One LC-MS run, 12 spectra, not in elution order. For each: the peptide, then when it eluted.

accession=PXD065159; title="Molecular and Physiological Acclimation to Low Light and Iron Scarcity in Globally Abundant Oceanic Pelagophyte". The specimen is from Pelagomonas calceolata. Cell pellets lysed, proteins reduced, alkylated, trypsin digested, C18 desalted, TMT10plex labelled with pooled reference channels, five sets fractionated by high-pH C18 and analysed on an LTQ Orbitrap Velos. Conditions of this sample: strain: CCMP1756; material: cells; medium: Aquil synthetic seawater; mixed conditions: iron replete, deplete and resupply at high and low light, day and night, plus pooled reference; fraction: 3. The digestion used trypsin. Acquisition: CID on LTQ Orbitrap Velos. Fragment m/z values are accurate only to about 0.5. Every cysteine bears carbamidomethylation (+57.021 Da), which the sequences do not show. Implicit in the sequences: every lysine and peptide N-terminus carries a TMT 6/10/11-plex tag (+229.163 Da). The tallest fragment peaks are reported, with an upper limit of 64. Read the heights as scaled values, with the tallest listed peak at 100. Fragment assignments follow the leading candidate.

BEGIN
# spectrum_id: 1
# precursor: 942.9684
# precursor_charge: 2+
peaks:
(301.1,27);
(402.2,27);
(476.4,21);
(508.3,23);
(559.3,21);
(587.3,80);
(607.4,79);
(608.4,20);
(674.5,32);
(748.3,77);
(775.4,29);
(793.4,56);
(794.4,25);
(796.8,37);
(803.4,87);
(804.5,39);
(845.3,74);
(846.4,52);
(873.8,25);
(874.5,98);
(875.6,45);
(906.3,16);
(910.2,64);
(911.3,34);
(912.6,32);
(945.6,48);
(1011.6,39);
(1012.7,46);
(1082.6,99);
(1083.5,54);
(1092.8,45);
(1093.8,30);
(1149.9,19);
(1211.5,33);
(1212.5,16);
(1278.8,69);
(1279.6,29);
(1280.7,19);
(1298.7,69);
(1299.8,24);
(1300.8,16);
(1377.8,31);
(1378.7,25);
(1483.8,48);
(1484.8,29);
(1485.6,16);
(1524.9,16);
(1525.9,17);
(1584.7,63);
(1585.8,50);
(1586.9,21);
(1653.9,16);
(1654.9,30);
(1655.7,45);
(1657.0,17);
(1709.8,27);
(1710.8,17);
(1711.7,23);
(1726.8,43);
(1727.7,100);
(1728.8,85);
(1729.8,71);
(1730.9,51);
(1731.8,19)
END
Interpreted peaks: 301.1 (b1) | 402.2 (b2) | 508.3 (y4) | 559.3 (a4) | 587.3 (b4) | 607.4 (y5) | 608.4 (y5 13C) | 674.5 (b5) | 775.4 (y7-H2O or a6) | 793.4 (y7) | 794.4 (y7 13C) | 803.4 (b6) | 804.5 (b6 13C) | 874.5 (b7) | 875.6 (b7 13C) | 945.6 (b8) | 1011.6 (y9) | 1082.6 (y10) | 1083.5 (y10 13C) | 1211.5 (y11) | 1212.5 (y11 13C) | 1278.8 (b11) | 1279.6 (b11 13C) | 1298.7 (y12) | 1299.8 (y12 13C) | 1377.8 (b12) | 1378.7 (b12 13C) | 1483.8 (y14) | 1484.8 (y14 13C) | 1524.9 (b13) | 1525.9 (b13 13C) | 1584.7 (y15) | 1585.8 (y15 13C) | 1653.9 (b14)
Peptide candidates: {"ATGQSEAAFGEVFEGR": "99%"}
Elution time: 56.4 minutes

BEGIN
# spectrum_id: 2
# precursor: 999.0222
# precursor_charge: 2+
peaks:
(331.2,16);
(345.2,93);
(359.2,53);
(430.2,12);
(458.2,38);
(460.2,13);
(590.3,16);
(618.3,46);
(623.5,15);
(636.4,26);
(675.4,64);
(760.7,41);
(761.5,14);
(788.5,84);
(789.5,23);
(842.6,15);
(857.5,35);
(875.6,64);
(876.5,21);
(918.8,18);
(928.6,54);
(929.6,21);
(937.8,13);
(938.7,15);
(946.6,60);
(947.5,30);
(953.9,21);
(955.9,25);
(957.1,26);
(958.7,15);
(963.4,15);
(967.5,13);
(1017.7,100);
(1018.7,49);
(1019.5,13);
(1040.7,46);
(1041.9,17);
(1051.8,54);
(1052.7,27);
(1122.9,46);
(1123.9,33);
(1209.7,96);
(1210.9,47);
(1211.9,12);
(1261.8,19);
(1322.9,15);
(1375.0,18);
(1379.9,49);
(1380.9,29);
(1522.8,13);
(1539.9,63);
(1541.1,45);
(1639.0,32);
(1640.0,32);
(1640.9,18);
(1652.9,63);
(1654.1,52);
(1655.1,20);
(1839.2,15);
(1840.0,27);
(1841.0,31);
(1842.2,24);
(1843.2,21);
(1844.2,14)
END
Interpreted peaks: 331.2 (a1) | 345.2 (y3) | 359.2 (b1) | 430.2 (a2) | 458.2 (b2) | 460.2 (y4) | 590.3 (a3) | 618.3 (b3) | 623.5 (y5) | 675.4 (b4) | 788.5 (b5) | 789.5 (b5 13C) | 857.5 (b6-H2O) | 875.6 (b6) | 876.5 (b6 13C) | 918.8 (a7) | 928.6 (b7-H2O) | 929.6 (b7-H2O 13C) | 946.6 (b7) | 947.5 (b7 13C) | 1017.7 (b8) | 1018.7 (b8 13C) | 1051.8 (y9) | 1052.7 (y9 13C) | 1122.9 (y10) | 1123.9 (y10 13C) | 1209.7 (y11) | 1210.9 (y11 13C) | 1261.8 (b10) | 1322.9 (y12) | 1375.0 (b11) | 1379.9 (y13) | 1380.9 (y13 13C) | 1522.8 (y14-NH3) | 1539.9 (y14) | 1541.1 (y14 13C) | 1639.0 (y15) | 1640.0 (y15 13C) | 1652.9 (b13) | 1654.1 (b13 13C)
Peptide candidates: {"EVCGLSAAPFLYDIGR": "99%"}
Elution time: 68.9 minutes

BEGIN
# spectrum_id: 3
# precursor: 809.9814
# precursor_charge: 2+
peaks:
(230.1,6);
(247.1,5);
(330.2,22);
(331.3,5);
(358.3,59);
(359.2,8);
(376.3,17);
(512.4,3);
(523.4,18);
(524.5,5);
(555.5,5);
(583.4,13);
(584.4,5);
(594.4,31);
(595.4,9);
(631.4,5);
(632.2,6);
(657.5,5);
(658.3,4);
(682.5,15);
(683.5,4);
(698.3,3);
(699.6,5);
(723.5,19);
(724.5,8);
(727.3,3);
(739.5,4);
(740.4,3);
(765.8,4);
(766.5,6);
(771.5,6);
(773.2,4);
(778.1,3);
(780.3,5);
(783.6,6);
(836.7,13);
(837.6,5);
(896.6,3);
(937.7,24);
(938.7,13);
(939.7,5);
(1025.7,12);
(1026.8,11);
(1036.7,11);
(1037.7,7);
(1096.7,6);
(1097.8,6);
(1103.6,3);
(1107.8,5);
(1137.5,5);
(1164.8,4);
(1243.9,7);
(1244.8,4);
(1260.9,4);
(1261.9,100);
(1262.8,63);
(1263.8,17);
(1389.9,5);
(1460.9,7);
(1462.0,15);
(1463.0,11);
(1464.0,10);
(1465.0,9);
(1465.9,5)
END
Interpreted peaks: 330.2 (a1) | 358.3 (b1) | 359.2 (b1 13C) | 376.3 (y1) | 512.4 (b3) | 523.4 (y2) | 524.5 (y2 13C) | 555.5 (a4) | 583.4 (b4) | 584.4 (b4 13C) | 594.4 (y3) | 595.4 (y3 13C) | 631.4 (y10^2) | 682.5 (b5) | 683.5 (b5 13C) | 723.5 (y4) | 724.5 (y4 13C) | 766.5 (b6-NH3) | 783.6 (b6) | 836.7 (y5) | 837.6 (y5 13C) | 896.6 (b7) | 937.7 (y6) | 938.7 (y6 13C) | 1025.7 (b8) | 1036.7 (y7) | 1037.7 (y7 13C) | 1096.7 (b9) | 1107.8 (y8) | 1164.8 (y9) | 1261.9 (y10) | 1262.8 (y10 13C)
Peptide candidates: {"QPGAVTLEAFK": "99%"}
Elution time: 56.1 minutes

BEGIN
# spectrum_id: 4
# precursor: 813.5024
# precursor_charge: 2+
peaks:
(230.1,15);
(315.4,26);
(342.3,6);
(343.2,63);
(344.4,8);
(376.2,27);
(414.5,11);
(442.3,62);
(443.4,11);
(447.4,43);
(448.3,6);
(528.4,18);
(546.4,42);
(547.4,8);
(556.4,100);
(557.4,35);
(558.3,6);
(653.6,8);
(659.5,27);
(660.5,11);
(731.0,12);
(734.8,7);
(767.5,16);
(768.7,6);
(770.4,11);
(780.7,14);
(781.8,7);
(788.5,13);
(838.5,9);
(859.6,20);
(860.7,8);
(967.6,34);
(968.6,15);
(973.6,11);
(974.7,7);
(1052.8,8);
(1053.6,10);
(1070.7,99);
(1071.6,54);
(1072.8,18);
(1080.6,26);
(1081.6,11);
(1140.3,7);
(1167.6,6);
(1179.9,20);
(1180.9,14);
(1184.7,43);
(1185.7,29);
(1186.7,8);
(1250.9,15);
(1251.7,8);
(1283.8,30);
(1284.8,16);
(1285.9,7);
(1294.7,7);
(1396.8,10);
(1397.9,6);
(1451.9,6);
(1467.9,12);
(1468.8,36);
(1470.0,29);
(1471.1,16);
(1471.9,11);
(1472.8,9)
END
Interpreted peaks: 315.4 (a1) | 343.2 (b1) | 376.2 (y1) | 442.3 (b2) | 443.4 (b2 13C) | 447.4 (y2) | 448.3 (y2 13C) | 528.4 (a3 or y3-H2O) | 546.4 (y3) | 547.4 (y3 13C) | 556.4 (b3) | 557.4 (b3 13C) | 653.6 (b4) | 659.5 (y4) | 660.5 (y4 13C) | 767.5 (b5) | 788.5 (y5) | 838.5 (b6) | 859.6 (y6) | 860.7 (y6 13C) | 967.6 (b7) | 968.6 (b7 13C) | 973.6 (y7) | 974.7 (y7 13C) | 1053.6 (y8-NH3) | 1070.7 (y8) | 1071.6 (y8 13C) | 1080.6 (b8) | 1081.6 (b8 13C) | 1167.6 (y9-NH3) | 1179.9 (b9) | 1180.9 (b9 13C) | 1184.7 (y9) | 1185.7 (y9 13C) | 1283.8 (y10) | 1284.8 (y10 13C)
Peptide candidates: {"LVNPNAEIVAK": "99%"}
Elution time: 51.7 minutes

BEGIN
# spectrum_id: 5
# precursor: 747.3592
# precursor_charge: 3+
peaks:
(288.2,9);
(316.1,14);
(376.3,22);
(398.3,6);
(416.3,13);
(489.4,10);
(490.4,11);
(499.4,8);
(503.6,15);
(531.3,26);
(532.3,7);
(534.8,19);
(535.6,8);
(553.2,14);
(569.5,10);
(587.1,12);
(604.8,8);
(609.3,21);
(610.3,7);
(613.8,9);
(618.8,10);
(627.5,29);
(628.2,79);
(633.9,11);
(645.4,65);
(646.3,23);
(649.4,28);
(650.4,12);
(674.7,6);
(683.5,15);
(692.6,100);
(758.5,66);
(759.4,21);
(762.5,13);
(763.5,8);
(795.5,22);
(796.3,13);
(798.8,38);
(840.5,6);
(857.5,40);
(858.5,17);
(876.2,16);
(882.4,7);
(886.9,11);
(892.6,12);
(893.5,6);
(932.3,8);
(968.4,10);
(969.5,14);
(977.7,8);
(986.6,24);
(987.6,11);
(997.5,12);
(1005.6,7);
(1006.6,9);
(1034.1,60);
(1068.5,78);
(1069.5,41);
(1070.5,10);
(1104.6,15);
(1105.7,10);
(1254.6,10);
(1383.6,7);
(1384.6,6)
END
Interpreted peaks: 288.2 (y2) | 416.3 (y3) | 499.4 (b7^2) | 531.3 (y4) | 532.3 (y4 13C) | 534.8 (b8^2) | 587.1 (y9^2) | 609.3 (b3) | 610.3 (b3 13C) | 618.8 (b9-H2O^2) | 628.2 (b9^2) | 645.4 (y5) | 646.3 (y5 13C) | 683.5 (b10-H2O^2) | 692.6 (b10^2) | 758.5 (y6) | 759.4 (y6 13C) | 795.5 (b5) | 798.8 (b12^2) | 840.5 (y7-NH3) | 857.5 (y7) | 858.5 (y7 13C) | 882.4 (b6) | 969.5 (a7 or y8-NH3) | 986.6 (y8) | 987.6 (y8 13C) | 997.5 (b7) | 1068.5 (b8) | 1069.5 (b8 13C) | 1254.6 (b9) | 1383.6 (b10) | 1384.6 (b10 13C)
Peptide candidates: {"SYEEGSDAWEVINDQLR": "99%"}
Elution time: 63.7 minutes

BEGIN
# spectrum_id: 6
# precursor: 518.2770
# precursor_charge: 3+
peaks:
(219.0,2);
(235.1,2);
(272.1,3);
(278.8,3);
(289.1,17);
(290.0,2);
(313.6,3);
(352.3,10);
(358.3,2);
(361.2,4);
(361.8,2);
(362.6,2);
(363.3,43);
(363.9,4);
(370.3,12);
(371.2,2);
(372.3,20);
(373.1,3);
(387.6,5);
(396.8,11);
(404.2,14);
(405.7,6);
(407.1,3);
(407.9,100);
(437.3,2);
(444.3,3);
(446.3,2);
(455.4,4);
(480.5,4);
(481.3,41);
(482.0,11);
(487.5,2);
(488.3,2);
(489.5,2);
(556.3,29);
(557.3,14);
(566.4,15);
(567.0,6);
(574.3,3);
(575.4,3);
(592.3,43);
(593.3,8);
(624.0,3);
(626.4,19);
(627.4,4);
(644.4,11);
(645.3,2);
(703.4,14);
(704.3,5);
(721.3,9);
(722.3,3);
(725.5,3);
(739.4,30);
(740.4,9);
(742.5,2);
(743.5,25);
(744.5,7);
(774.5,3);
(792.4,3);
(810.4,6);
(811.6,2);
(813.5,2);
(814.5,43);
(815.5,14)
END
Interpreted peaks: 272.1 (y2-NH3) | 289.1 (y2) | 370.3 (y6^2) | 372.3 (b5^2) | 396.8 (y7-H2O^2) | 404.2 (y3) | 405.7 (y7^2) | 407.9 (b6^2) | 444.3 (b2) | 455.4 (y8^2) | 481.3 (b7^2) | 566.4 (b9-H2O^2) | 574.3 (y5-H2O) | 592.3 (y5) | 593.3 (y5 13C) | 626.4 (b4-H2O) | 627.4 (b4-H2O 13C) | 644.4 (b4) | 645.3 (b4 13C) | 721.3 (y6-H2O) | 725.5 (b5-H2O) | 739.4 (y6) | 740.4 (y6 13C) | 743.5 (b5) | 744.5 (b5 13C) | 792.4 (y7-H2O) | 810.4 (y7) | 811.6 (y7 13C) | 814.5 (b6) | 815.5 (b6 13C)
Peptide candidates: {"DVLSVAFSTDNR": "99%"}
Elution time: 58.9 minutes

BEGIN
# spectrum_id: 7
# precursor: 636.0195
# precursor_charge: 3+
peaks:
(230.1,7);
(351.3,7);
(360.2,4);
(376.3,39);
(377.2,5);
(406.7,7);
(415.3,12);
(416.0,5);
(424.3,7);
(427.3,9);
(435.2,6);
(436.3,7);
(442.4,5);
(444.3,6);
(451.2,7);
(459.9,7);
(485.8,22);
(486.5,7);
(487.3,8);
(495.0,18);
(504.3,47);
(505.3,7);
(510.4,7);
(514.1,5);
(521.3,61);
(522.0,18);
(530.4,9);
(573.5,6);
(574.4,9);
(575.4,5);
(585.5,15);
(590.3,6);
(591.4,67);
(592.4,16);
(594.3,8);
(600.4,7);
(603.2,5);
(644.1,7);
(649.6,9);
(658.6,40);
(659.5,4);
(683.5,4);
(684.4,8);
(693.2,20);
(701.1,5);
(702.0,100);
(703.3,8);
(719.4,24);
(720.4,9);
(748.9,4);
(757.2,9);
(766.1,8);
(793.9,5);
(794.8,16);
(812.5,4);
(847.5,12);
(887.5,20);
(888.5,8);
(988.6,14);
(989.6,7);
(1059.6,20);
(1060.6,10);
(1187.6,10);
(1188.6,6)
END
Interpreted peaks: 360.2 (y4^2) | 376.3 (y1) | 377.2 (y1 13C) | 424.3 (y5^2) | 435.2 (b6-H2O^2) | 444.3 (b6^2) | 459.9 (y6^2) | 485.8 (b7-H2O^2) | 487.3 (y2-NH3) | 495.0 (b7^2) | 504.3 (y2) | 505.3 (y2 13C) | 510.4 (y7^2) | 521.3 (b8-H2O^2) | 530.4 (b8^2) | 574.4 (y3-NH3) | 585.5 (b9-H2O^2) | 591.4 (y3) | 592.4 (y3 13C) | 594.3 (b9^2 or y8-H2O^2) | 600.4 (b4) | 649.6 (b10-H2O^2) | 658.6 (b10^2) | 683.5 (b5-H2O) | 693.2 (b11-H2O^2) | 702.0 (b11^2) | 719.4 (y4) | 720.4 (y4 13C) | 766.1 (b12^2) | 847.5 (y5) | 887.5 (b6) | 888.5 (b6 13C) | 988.6 (b7) | 989.6 (b7 13C) | 1059.6 (b8) | 1060.6 (b8 13C) | 1187.6 (b9) | 1188.6 (b9 13C)
Peptide candidates: {"AALDTWTAQQSQK": "99%"}
Elution time: 50.4 minutes

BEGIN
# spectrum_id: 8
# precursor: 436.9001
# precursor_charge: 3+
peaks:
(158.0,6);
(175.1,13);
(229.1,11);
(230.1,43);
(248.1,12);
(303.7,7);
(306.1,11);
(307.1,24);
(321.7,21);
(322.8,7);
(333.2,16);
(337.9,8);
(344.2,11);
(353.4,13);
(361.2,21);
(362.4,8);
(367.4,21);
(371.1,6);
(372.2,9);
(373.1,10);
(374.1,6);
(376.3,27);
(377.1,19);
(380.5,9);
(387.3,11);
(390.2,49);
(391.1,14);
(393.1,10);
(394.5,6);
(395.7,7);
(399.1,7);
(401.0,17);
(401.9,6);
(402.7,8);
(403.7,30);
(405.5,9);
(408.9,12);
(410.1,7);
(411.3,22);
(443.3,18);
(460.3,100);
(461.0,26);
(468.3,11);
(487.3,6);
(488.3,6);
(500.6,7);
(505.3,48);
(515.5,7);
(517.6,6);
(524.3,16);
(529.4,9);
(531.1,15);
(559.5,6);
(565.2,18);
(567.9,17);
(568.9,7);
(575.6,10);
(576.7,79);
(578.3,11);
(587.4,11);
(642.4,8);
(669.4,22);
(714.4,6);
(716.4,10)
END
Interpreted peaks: 175.1 (y1) | 353.4 (y6^2) | 367.4 (b4^2) | 372.2 (y3-H2O) | 390.2 (y3) | 391.1 (y3 13C) | 402.7 (b5^2) | 460.3 (b6^2) | 505.3 (y4) | 524.3 (b7^2) | 567.9 (b8^2) | 587.4 (b3-NH3)
Peptide candidates: {"ARFEADQSR": "99%"}
Elution time: 26.9 minutes

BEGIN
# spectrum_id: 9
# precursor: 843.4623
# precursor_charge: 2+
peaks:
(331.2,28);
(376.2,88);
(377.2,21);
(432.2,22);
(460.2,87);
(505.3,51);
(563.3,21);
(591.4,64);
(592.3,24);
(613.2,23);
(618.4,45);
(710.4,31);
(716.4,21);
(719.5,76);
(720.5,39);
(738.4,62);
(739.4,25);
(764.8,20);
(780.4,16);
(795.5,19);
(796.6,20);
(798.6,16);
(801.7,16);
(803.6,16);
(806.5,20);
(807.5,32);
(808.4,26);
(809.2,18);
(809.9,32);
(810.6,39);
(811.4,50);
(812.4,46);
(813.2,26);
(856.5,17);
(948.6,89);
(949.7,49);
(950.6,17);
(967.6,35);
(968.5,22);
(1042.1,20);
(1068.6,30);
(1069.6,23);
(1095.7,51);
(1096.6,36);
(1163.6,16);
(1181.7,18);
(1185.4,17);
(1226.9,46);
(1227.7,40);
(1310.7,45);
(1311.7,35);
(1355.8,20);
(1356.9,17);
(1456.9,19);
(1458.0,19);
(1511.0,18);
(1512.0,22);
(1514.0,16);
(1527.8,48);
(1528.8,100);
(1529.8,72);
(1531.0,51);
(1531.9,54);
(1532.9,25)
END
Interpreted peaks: 331.2 (b1) | 376.2 (y1) | 377.2 (y1 13C) | 432.2 (a2) | 460.2 (b2) | 505.3 (y2) | 563.3 (a3) | 591.4 (b3) | 592.3 (b3 13C) | 618.4 (y3) | 710.4 (a4) | 719.5 (y4) | 720.5 (y4 13C) | 738.4 (b4) | 739.4 (b4 13C) | 948.6 (y6) | 949.7 (y6 13C) | 967.6 (b6) | 968.5 (b6 13C) | 1068.6 (b7) | 1069.6 (b7 13C) | 1095.7 (y7) | 1096.6 (y7 13C) | 1163.6 (b8-H2O) | 1181.7 (b8) | 1310.7 (b9) | 1311.7 (b9 13C) | 1355.8 (y9) | 1356.9 (y9 13C)
Peptide candidates: {"TEMFTQTLEK": "99%"}
Elution time: 55.7 minutes

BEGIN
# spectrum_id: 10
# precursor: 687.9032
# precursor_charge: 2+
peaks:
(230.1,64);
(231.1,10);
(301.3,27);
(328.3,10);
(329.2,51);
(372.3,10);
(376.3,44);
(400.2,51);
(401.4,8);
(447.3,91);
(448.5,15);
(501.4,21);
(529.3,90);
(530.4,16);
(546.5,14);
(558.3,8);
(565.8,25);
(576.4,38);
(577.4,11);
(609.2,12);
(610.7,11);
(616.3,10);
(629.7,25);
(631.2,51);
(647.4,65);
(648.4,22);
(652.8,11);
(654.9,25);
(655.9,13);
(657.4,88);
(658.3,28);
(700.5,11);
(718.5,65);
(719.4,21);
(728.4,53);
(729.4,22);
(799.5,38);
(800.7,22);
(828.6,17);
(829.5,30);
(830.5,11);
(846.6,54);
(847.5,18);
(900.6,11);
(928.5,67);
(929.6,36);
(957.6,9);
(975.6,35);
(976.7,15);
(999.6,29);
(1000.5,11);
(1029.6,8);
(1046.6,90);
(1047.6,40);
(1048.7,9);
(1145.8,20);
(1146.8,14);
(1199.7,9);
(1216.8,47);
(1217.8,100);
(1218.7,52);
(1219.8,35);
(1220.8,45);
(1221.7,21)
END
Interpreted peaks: 301.3 (a1) | 329.2 (b1) | 372.3 (a2) | 376.3 (y1) | 400.2 (b2) | 401.4 (b2 13C) | 447.3 (y2) | 448.5 (y2 13C) | 501.4 (a3) | 529.3 (b3) | 530.4 (b3 13C) | 558.3 (y3-H2O) | 576.4 (y3) | 577.4 (y3 13C) | 647.4 (y4) | 648.4 (y4 13C) | 657.4 (b4) | 658.3 (b4 13C) | 700.5 (y5-H2O or a5) | 718.5 (y5) | 719.4 (y5 13C) | 728.4 (b5) | 729.4 (b5 13C) | 799.5 (b6) | 828.6 (y6-H2O) | 846.6 (y6) | 847.5 (y6 13C) | 900.6 (a7) | 928.5 (b7) | 929.6 (b7 13C) | 957.6 (y7-H2O) | 975.6 (y7) | 976.7 (y7 13C) | 999.6 (b8) | 1000.5 (b8 13C) | 1029.6 (y8-NH3) | 1046.6 (y8) | 1047.6 (y8 13C)
Peptide candidates: {"VAEQAAEAK": "99%"}
Elution time: 36.8 minutes

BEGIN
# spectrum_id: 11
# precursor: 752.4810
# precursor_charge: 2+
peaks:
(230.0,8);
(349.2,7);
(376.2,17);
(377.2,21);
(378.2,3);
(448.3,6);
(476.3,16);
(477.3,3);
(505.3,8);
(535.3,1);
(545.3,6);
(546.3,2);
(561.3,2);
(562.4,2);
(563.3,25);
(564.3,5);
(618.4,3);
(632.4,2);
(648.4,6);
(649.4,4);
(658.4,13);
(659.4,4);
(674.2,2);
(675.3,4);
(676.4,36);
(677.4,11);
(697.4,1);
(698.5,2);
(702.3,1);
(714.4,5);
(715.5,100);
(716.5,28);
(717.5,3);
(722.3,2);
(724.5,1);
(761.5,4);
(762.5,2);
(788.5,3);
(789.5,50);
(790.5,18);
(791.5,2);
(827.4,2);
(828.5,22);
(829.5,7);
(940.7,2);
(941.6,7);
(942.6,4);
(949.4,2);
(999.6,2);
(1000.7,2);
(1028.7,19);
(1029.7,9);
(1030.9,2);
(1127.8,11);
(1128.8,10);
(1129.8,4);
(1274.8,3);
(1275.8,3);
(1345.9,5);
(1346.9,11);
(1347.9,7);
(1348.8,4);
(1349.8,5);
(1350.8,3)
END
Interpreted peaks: 376.2 (y1) | 377.2 (b1) | 378.2 (b1 13C) | 448.3 (a2) | 476.3 (b2) | 477.3 (b2 13C) | 505.3 (y2) | 535.3 (a3) | 545.3 (b3-H2O) | 546.3 (b3-H2O 13C) | 563.3 (b3) | 618.4 (y3) | 648.4 (a4) | 658.4 (b4-H2O) | 676.4 (b4) | 677.4 (b4 13C) | 697.4 (y4-H2O) | 715.5 (y4) | 716.5 (y4 13C) | 761.5 (a5) | 789.5 (b5) | 790.5 (b5 13C) | 828.5 (y5) | 829.5 (y5 13C) | 941.6 (y6) | 942.6 (y6 13C) | 999.6 (b7) | 1000.7 (b7 13C) | 1028.7 (y7) | 1029.7 (y7 13C) | 1127.8 (y8)
Peptide candidates: {"FVSLLPLEK": "99%"}
Elution time: 69.3 minutes

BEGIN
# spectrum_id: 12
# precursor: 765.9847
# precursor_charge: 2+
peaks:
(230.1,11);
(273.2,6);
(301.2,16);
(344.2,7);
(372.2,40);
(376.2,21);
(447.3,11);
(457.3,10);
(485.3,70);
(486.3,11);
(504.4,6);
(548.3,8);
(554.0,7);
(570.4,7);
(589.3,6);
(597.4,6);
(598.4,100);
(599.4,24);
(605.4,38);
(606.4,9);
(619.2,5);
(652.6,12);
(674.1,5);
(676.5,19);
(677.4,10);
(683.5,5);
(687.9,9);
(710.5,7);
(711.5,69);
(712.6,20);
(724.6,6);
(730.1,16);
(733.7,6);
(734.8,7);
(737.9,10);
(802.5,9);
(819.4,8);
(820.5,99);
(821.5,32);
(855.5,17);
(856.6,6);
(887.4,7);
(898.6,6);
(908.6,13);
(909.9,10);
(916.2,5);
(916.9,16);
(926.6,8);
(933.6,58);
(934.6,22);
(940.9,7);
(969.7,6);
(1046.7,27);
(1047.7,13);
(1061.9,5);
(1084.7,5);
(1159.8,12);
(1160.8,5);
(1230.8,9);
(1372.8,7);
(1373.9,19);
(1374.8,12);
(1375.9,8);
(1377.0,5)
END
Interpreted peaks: 273.2 (a1) | 301.2 (b1) | 344.2 (a2) | 372.2 (b2) | 376.2 (y1) | 447.3 (y2) | 457.3 (a3) | 485.3 (b3) | 486.3 (b3 13C) | 548.3 (y3) | 570.4 (a4) | 598.4 (b4) | 599.4 (b4 13C) | 605.4 (y4) | 606.4 (y4 13C) | 676.5 (y5) | 677.4 (y5 13C) | 683.5 (a5) | 711.5 (b5) | 712.6 (b5 13C) | 802.5 (y7-H2O) | 820.5 (y7) | 821.5 (y7 13C) | 855.5 (b7) | 856.6 (b7 13C) | 898.6 (a8) | 908.6 (b8-H2O) | 926.6 (b8) | 933.6 (y8) | 934.6 (y8 13C) | 1046.7 (y9) | 1047.7 (y9 13C) | 1084.7 (b10) | 1159.8 (y10) | 1160.8 (y10 13C) | 1230.8 (y11)
Peptide candidates: {"AALLIGSAGTAK": "99%"}
Elution time: 53.6 minutes